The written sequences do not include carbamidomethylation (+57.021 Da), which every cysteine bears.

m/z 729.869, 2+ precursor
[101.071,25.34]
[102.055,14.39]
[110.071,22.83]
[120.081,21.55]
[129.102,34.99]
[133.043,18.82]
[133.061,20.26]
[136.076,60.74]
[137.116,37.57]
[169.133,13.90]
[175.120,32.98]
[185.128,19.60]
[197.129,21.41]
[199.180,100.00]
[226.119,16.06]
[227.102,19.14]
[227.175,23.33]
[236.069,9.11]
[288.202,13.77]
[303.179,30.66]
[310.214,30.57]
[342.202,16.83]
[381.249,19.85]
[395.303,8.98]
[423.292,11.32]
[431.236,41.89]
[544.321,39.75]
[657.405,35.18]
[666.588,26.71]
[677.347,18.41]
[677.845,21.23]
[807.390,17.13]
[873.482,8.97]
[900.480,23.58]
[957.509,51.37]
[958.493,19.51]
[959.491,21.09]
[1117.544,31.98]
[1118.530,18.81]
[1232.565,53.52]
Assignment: LLDCGNELLQQR
Estimated confidence: confident, 99%
Modifications: only the fixed ones | Calculated mass: 1457.7297 Da | Share of listed intensity explained: 50% | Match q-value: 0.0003 | Protein match: RecQ-like DNA helicase BLM (BLM, P54132) | Species: Homo sapiens | Observed mass: 1457.723 Da
Fragment ions: 199.180: a2; 1232.565: y10; 957.509: y8; 431.236: y3; 544.321: y4; 657.405: y5; 175.120: y1; 1117.544: y9; 303.179: y2; 101.071: immonium Q; 900.480: y7; 227.175: b2; 133.043: immonium C(cam); 342.202: b3; 102.055: immonium E

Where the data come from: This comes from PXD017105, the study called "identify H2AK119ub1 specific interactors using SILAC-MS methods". Derived from Homo sapiens. Sample conditions: strain: HEK293T; material: nuclear extract pull-down; extract: mononucleosome pull-down, in-gel digest; bait: H2AK119ub1 mononucleosome and unmodified H2A mononucleosome mixed. Proteins were proteolysed with trypsin. MS2 spectra: HCD, acquired on Q Exactive.